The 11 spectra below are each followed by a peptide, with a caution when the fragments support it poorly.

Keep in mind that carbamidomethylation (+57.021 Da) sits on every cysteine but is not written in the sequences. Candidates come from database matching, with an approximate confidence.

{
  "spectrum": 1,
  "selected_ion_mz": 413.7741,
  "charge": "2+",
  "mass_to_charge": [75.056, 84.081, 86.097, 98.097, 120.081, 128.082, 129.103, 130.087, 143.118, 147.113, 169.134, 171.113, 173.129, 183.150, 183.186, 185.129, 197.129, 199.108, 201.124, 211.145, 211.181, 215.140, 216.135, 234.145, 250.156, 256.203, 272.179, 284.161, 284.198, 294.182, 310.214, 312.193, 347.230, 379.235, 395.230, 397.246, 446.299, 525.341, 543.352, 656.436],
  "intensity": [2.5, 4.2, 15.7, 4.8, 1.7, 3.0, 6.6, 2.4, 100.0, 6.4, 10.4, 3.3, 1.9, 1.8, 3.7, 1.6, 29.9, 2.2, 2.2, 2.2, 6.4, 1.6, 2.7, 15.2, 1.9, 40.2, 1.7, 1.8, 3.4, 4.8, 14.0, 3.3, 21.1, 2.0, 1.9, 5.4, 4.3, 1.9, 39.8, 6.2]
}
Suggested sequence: (+42.01)-KIVPLSK
ID confidence: 65%
Other candidates: (+42.01)-KIPVLSK - 30%
Matched peaks under the best match:
147.113 → y1 +K
234.145 → y2 +S
347.230 → y3 +L
543.352 → y5 +VP
272.179 → y5(2+)
656.436 → y6 +I
171.113 → b1 +(+42.01)-K
284.198 → b2 +I
129.103 → y1-H2O
130.087 → y1-NH3
216.135 → y2-H2O
525.341 → y5-H2O
143.118 → a1
256.203 → a2
169.134 → internal-VP-CO
173.129 → internal-LS-CO
183.150 → internal-PL-CO
197.129 → internal-VP
201.124 → internal-LS
211.145 → internal-PL
310.214 → internal-IVP
397.246 → internal-VPLS
84.081 → imm. K-NH3
86.097 → imm. L/I

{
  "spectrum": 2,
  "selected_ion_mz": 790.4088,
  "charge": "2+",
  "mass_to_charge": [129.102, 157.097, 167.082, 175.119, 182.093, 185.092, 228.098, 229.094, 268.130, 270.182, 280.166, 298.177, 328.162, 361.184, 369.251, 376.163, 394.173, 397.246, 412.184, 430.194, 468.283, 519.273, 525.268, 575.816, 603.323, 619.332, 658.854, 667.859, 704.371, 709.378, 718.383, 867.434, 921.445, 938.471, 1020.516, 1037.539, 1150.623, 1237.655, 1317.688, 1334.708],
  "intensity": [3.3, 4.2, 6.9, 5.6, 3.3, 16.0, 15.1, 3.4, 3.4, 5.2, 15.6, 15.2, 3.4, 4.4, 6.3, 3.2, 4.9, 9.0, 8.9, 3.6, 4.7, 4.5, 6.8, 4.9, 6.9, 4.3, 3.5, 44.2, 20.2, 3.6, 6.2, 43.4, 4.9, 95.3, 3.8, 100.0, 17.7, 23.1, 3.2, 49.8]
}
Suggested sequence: (+42.01)-TTPSIVAYTNKGER isolated at M+1
ID confidence: 99%
Other candidates: none close
Bonds covered: 11 of 13
Matched peaks:
175.119 → y1 +R
361.184 → y3 +GE
603.323 → y5 +NK
704.371 → y6 +T
867.434 → y7 +Y
938.471 → y8 +A
1037.539 → y9 +V
519.273 → y9(2+)
1150.623 → y10 +I
575.816 → y10(2+)
1237.655 → y11 +S
619.332 → y11(2+)
1334.708 → y12 +P
667.859 → y12(2+)
718.383 → y13(2+) +T
921.445 → y8-NH3
1020.516 → y9-NH3
1317.688 → y12-NH3
658.854 → y12-H2O(2+)
709.378 → y13-H2O(2+)
157.097 → internal-PS-CO
167.082 → internal-PS-H2O
185.092 → internal-PS
280.166 → internal-PSI-H2O
298.177 → internal-PSI
397.246 → internal-PSIV
468.283 → internal-PSIVA

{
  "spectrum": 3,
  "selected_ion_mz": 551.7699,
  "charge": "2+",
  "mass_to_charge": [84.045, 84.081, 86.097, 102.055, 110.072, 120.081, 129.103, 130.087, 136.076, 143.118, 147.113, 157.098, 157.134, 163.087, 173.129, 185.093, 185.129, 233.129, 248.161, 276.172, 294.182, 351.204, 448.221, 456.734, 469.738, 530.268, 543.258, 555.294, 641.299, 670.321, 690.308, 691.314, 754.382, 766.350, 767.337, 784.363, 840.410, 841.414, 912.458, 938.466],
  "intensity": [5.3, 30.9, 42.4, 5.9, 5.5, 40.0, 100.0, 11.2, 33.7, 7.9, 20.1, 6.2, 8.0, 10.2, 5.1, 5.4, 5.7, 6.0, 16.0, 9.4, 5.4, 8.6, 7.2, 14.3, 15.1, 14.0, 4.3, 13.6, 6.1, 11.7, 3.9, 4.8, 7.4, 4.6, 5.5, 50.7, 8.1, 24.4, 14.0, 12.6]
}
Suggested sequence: (+42.01)-FKNDGFGFK isolated at M+1
ID confidence: 99%
Other candidates: none close
Bonds covered: 7 of 8
Matched peaks:
147.113 → y1 +K
294.182 → y2 +F
351.204 → y3 +G
555.294 → y5 +GF
670.321 → y6 +D
784.363 → y7 +N
912.458 → y8 +K
456.734 → y8(2+)
129.103 → y1-H2O
130.087 → y1-NH3
276.172 → y2-H2O
766.350 → y7-H2O
767.337 → y7-NH3
448.221 → y8-NH3(2+)
84.081 → imm. K-NH3
120.081 → imm. F

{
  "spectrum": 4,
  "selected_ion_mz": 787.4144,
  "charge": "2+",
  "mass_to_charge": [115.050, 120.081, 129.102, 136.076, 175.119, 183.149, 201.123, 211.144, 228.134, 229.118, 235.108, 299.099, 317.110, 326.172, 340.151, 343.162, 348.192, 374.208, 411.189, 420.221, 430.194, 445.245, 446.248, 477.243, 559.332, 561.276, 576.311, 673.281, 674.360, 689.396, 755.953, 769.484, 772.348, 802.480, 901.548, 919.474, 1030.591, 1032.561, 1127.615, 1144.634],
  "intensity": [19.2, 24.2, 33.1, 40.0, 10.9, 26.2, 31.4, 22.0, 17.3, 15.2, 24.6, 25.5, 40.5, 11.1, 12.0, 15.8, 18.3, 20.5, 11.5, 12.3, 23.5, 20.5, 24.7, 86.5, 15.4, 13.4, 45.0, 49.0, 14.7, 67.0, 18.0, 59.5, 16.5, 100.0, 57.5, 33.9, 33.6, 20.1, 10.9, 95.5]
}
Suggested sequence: (+42.01)-ASDINEVILVGGSTR isolated at M+1
ID confidence: 98%
Other candidates: none close
Bonds covered: 9 of 14
Matched peaks:
175.119 → y1 +R
420.221 → y4 +GST
477.243 → y5 +G
576.311 → y6 +V
689.396 → y7 +L
802.480 → y8 +I
901.548 → y9 +V
1030.591 → y10 +E
1144.634 → y11 +N
1127.615 → y11-NH3
411.189 → b4-H2O
115.050 → internal-GG
201.123 → internal-DI-CO
228.134 → internal-IN
229.118 → internal-DI
343.162 → internal-DIN
430.194 → internal-SDIN

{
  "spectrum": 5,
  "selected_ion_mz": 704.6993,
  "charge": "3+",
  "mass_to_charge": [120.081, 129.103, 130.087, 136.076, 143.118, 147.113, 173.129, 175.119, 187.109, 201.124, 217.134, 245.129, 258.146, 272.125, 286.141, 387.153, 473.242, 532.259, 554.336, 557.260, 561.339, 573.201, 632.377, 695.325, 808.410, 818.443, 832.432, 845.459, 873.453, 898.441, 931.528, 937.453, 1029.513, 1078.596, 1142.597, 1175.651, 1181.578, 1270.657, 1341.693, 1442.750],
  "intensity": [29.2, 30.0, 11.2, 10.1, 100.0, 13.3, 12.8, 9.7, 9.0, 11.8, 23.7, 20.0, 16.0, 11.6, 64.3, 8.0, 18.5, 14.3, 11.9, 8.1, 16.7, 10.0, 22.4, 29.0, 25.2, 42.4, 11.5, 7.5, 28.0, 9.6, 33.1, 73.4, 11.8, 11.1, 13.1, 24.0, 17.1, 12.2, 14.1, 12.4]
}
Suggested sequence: M(+15.99)RIDYIEPFLDAASSVLR
ID confidence: 99%
Other candidates: none close
Bonds covered: 10 of 17
Matched peaks:
175.119 → y1 +R
561.339 → y5
632.377 → y6 +A
818.443 → y8 +DA
931.528 → y9 +L
1078.596 → y10 +F
1175.651 → y11 +P
532.259 → b4
695.325 → b5 +Y
808.410 → b6 +I
937.453 → b7 +E
1181.578 → b9 +PF
873.453 → b7-CH4SO
187.109 → internal-SV
217.134 → internal-PF-CO
245.129 → internal-PF
473.242 → internal-PFLD
120.081 → imm. F
136.076 → imm. Y

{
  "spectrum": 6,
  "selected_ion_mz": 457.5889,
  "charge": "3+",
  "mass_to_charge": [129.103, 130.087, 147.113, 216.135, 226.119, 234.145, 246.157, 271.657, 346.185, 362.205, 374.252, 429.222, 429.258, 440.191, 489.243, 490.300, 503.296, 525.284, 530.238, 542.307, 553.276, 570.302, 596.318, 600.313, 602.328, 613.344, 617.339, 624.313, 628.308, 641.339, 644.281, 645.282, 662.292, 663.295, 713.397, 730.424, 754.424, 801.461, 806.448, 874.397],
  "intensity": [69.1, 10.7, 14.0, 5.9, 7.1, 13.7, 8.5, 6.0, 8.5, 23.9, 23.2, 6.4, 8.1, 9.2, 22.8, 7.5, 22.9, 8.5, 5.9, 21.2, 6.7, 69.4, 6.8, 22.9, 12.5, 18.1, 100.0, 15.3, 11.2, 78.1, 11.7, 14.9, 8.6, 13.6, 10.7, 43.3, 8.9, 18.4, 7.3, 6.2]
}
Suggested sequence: (+42.01)-REQ(+0.98)IAINEARK
ID confidence: 90%
Other candidates: none close
Bonds covered: 6 of 10
Matched peaks:
147.113 → y1 +K
374.252 → y3 +AR
503.296 → y4 +E
617.339 → y5 +N
730.424 → y6 +I
801.461 → y7 +A
129.103 → y1-H2O
130.087 → y1-NH3
600.313 → y5-NH3
713.397 → y6-NH3

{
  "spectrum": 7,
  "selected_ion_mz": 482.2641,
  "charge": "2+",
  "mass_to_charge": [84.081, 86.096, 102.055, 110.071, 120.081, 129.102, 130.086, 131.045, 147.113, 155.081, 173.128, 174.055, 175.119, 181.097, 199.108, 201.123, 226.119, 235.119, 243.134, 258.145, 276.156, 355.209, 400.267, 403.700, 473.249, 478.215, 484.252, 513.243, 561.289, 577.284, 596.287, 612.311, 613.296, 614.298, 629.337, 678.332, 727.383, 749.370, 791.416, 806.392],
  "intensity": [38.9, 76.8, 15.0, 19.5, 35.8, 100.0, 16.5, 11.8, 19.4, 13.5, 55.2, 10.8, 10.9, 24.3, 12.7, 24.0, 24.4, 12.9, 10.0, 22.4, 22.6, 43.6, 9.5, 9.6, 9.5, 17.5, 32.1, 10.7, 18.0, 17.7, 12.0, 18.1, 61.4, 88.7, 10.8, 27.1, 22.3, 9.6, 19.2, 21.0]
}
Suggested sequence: no peptide assigned

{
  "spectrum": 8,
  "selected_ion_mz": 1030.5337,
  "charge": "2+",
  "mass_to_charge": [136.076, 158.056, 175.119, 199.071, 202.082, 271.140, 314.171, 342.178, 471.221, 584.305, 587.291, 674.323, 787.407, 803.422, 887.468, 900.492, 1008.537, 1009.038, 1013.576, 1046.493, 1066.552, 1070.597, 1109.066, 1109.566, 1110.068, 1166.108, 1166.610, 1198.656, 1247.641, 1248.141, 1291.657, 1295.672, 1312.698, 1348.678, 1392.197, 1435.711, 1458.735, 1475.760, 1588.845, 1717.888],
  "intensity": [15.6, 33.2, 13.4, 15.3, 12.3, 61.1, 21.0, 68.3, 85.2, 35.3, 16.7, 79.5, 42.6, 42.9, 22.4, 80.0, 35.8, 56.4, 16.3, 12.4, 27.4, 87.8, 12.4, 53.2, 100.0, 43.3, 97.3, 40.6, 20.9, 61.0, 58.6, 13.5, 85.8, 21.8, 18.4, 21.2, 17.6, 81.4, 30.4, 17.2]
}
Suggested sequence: unidentified

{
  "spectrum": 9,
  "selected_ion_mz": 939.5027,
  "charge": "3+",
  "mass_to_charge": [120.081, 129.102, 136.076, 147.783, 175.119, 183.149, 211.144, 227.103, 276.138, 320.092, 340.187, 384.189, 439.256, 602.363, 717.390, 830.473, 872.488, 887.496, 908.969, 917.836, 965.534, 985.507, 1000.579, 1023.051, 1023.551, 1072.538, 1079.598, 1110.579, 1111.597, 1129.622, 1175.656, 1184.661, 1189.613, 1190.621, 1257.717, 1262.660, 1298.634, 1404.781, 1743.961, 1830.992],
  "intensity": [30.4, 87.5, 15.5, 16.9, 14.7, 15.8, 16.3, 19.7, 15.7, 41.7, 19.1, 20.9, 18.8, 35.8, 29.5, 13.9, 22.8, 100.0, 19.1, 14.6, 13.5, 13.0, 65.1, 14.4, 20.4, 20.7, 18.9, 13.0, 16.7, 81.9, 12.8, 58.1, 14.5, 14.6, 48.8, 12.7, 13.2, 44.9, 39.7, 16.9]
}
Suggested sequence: N(+0.98)GM(+15.99)KPIIDVSPEIFKELGIDLSNLR isolated at M+1
ID confidence: 99%
Other candidates: none close
Bonds covered: 17 of 24
Matched peaks:
175.119 → y1 +R
602.363 → y5
717.390 → y6 +D
830.473 → y7 +I
887.496 → y8 +G
1000.579 → y9 +L
1129.622 → y10 +E
1257.717 → y11 +K
1404.781 → y12 +F
1743.961 → y15 +PEI
872.488 → y15(2+)
1830.992 → y16 +S
965.534 → y17(2+) +V
1023.051 → y18(2+) +D
1079.598 → y19(2+) +I
1184.661 → y21(2+) +PI
320.092 → b3 +N(+0.98)GM(+15.99)
985.507 → b9
1072.538 → b10 +S
1298.634 → b12 +PE
1175.656 → y21-H2O(2+)
384.189 → b4-CH4SO
917.836 → parent-CH4SO(3+)
183.149 → internal-PI-CO
211.144 → internal-PI
227.103 → internal-PE
276.138 → internal-M(+15.99)K
340.187 → internal-PEI
439.256 → internal-PIID
120.081 → imm. F
1023.551 → y18(2+) M+1

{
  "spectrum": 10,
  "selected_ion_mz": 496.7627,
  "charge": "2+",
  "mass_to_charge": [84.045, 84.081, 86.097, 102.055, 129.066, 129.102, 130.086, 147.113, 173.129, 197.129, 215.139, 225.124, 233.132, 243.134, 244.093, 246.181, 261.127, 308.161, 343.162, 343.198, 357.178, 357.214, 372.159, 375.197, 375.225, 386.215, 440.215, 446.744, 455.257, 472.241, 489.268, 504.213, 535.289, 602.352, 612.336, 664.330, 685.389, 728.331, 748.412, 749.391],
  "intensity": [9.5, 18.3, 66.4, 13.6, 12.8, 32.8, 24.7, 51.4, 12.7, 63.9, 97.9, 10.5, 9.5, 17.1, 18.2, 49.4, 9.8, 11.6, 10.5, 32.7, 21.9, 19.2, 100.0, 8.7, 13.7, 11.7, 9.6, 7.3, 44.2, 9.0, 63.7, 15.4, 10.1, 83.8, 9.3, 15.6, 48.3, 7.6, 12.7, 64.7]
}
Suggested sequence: EIM(+15.99)LNEVK isolated at M+1
ID confidence: 99%
Other candidates: none close
Bonds covered: 6 of 7
Matched peaks:
147.113 → y1 +K
246.181 → y2 +V
375.225 → y3 +E
489.268 → y4 +N
602.352 → y5 +L
749.391 → y6 +M(+15.99)
375.197 → y6(2+)
243.134 → b2 +EI
129.102 → y1-H2O
130.086 → y1-NH3
357.214 → y3-H2O
472.241 → y4-NH3
685.389 → y6-CH4SO
343.198 → y6-CH4SO(2+)
225.124 → b2-H2O
372.159 → b3-H2O
728.331 → b6-H2O
102.055 → a1
215.139 → a2
233.132 → internal-IM(+15.99)-CO
244.093 → internal-NE
261.127 → internal-IM(+15.99)
343.162 → internal-NEV
357.178 → internal-LNE
504.213 → internal-M(+15.99)LNE
84.045 → imm. E-H2O
84.081 → imm. K-NH3
86.097 → imm. L/I

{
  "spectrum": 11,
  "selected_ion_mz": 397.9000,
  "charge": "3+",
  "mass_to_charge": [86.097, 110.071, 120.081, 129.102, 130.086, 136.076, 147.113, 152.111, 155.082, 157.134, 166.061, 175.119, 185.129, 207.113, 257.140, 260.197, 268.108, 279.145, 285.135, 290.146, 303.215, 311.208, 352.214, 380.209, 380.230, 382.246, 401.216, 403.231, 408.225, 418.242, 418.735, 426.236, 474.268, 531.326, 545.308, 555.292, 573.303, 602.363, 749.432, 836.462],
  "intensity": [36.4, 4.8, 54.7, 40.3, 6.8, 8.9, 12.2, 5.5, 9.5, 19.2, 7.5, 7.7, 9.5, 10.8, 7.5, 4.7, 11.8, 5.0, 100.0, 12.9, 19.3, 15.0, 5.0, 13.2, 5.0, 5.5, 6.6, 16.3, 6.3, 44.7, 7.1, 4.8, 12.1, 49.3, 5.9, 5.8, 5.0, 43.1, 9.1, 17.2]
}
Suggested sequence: not identified

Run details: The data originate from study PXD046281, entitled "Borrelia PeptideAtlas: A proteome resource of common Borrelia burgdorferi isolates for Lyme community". The origin of the sample is Borreliella burgdorferi.